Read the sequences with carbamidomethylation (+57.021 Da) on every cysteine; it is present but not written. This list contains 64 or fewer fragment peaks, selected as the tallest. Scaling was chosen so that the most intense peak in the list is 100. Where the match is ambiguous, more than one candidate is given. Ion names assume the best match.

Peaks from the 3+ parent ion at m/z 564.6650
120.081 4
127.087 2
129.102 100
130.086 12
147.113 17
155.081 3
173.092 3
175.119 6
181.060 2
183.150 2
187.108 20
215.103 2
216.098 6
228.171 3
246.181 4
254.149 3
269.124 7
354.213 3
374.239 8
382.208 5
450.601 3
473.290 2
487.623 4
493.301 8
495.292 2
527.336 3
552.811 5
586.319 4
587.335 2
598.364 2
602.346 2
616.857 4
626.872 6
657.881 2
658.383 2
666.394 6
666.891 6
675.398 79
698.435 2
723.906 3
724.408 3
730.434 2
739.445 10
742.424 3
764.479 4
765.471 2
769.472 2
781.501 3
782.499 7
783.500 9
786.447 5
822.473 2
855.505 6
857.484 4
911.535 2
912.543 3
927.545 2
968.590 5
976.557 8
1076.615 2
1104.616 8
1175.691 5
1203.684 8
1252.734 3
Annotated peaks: 147.113 is y1 +K, 246.181 is y2 +V, 374.239 is y4 +GA, 586.319 is y6 +PD, 742.424 is y7 +R, 855.505 is y8 +L, 968.590 is y9 +L, 598.364 is y11^2 +NL, 1252.734 is y12 +G, 626.872 is y12^2, 675.398 is y13^2 +P, 450.601 is y13^3, 739.445 is y14^2 +K, 493.301 is y14^3, 215.103 is b2 +DV, 723.906 is b14^2, 129.102 is y1-18, 130.086 is y1-17, 228.171 is y2-18, 666.394 is y13-18^2, 666.891 is y13-17^2, 730.434 is y14-18^2, 187.108 is a2, 127.087 is int. PG-28, 155.081 is int. PG, 269.124 is int. PGN, 382.208 is int. PGNL, 495.292 is int. PGNLL, 724.408 is b14^2 iso1
Possible identities:
  DVKPGNLLLRPDGAVK (99%)
Taxon: Frankia alni | Neutral mass: 1690.973 Da | Order taken from the database: D1-V2, N6-L7, P11-D12, G13-A14

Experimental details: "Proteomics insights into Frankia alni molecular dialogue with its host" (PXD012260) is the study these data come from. The sample comes from Frankia alni ACN14a. Sample details: strain: ACN14a. The enzyme used for digestion was trypsin. Instrument used: Q Exactive.